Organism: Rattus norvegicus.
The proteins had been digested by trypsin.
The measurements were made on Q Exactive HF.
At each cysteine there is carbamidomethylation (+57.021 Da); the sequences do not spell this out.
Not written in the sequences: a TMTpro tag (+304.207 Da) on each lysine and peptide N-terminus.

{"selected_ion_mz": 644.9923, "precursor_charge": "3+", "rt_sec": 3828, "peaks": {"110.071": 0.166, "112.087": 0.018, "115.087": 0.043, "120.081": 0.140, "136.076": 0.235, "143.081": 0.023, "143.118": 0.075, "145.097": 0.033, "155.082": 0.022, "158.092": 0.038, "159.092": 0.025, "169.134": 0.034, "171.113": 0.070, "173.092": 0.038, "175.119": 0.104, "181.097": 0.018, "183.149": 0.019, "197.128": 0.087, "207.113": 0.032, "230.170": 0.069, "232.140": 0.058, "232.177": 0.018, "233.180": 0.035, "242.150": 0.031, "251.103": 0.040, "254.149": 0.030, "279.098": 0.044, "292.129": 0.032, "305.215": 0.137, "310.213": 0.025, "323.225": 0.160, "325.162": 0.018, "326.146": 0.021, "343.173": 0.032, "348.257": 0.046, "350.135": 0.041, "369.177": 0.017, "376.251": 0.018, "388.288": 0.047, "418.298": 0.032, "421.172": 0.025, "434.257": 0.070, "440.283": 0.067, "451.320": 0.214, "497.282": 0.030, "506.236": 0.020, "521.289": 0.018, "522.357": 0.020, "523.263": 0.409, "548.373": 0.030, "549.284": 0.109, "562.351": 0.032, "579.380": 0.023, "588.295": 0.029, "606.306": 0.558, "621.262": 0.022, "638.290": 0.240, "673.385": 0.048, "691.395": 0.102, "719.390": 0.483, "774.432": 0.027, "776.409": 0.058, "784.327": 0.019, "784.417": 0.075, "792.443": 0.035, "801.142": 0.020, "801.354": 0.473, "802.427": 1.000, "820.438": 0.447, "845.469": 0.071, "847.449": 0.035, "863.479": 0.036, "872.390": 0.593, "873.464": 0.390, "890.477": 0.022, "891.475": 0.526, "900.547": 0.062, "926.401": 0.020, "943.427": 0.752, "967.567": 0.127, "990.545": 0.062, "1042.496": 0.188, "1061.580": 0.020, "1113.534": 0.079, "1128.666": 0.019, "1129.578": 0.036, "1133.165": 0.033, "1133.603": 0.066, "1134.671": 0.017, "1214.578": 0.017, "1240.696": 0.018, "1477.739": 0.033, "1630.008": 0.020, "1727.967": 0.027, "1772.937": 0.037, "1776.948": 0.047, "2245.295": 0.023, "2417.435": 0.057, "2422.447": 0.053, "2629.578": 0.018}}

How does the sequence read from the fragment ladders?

Taking the precursor at m/z 644.9923 with its charge of 3+, we get a neutral mass of 1931.955 Da.

y fragments, read from the C-terminus, starting with one water and one proton (19.018):
y1 175.119: +156.101 = R
y2 232.140: +57.021 = G
y4 523.263: +291.123 = a gap (could be Q + Y, in either order)
y5 638.290: +115.027 = D
y6 801.354: +163.064 = Y
y7 872.390: +71.036 = A
y8 943.427: +71.037 = A
y9 1042.496: +99.069 = V
y10 1113.534: +71.038 = A
y11 1214.578: +101.044 = T
From the final y ion to the full peptide (MH+): 718.38 = a gap of unknown composition

Stepping through the b ions from the N-terminus, beginning from a proton (1.007):
b1 434.257: +433.250 = E with the terminal +304.21
b2 549.284: +115.027 = D
b3 606.306: +57.022 = G
b4 719.390: +113.084 = L/I
b5 820.438: +101.048 = T
b6 891.475: +71.037 = A
b7 990.545: +99.070 = V
b8 1061.580: +71.035 = A

What the steps support is EDGLTAVAAYD(291.123 Da)GR; they leave the rest open. Any L could be I.

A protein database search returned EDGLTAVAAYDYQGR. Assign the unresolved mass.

291.123: YQ, 291.122 by calculation
Whole peptide: calculated 1931.955 Da, measured 1931.955.

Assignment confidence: near certain, 99%
Labelled peaks:
175.119: y1
232.140: y2
523.263: y4
638.290: y5
801.354: y6
872.390: y7
943.427: y8
1042.496: y9
1113.534: y10
1214.578: y11
434.257: b1
549.284: b2
606.306: b3
719.390: b4
820.438: b5
891.475: b6
990.545: b7
1061.580: b8
158.092: y1-NH3
343.173: y3-NH3
506.236: y4-NH3
621.262: y5-NH3
784.327: y6-NH3
926.401: y8-NH3
588.295: b3-H2O
802.427: b5-H2O
873.464: b6-H2O
521.289: a2
691.395: a4
792.443: a5
863.479: a6
115.087: int. AA-CO
143.081: int. AA
143.118: int. GL-CO
145.097: int. TA-CO
155.082: int. TA-H2O
171.113: int. GL
173.092: int. TA
242.150: int. AVA
251.103: int. YD-CO
279.098: int. YD
292.129: int. YQ
350.135: int. AYD
421.172: int. AAYD
112.087: imm R-NH3
136.076: imm Y
305.215: tag ion